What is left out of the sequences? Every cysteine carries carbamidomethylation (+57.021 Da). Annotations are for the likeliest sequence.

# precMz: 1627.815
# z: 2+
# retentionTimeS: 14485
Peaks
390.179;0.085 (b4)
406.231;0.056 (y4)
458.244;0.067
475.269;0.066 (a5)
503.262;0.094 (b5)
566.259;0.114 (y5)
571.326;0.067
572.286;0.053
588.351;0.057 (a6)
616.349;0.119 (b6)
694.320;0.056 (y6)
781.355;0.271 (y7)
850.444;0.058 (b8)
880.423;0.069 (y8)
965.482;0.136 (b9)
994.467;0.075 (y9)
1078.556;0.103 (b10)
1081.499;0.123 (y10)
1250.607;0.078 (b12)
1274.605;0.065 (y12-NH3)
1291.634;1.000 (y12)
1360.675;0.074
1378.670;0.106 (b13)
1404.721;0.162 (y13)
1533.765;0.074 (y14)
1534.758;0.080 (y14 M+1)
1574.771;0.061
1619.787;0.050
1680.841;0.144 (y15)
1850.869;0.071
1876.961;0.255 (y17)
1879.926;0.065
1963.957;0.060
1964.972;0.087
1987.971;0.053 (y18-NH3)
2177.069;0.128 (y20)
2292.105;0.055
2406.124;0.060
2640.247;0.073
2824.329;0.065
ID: FGGQLLSFDIGDQPVFEIPLSNVSQCTTGK (confidence 99%)
Modifications: only the fixed ones
Chemical formula: C145H224N36O47S
Intensity explained: 80%
Bond coverage: 19 of 29
Measured neutral mass: 3253.615 Da
Order not fixed by the main ion series: F1-Q4, S7-F8, G11-D12, P14-V15, P19-L20, T27-K30

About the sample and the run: The sample was sourced from Homo sapiens. Recorded for this sample: material: cell line; clinical group: cervical cancer; strain: ME180C13. Proteolysis: trypsin. Note that fragmentation was by HCD.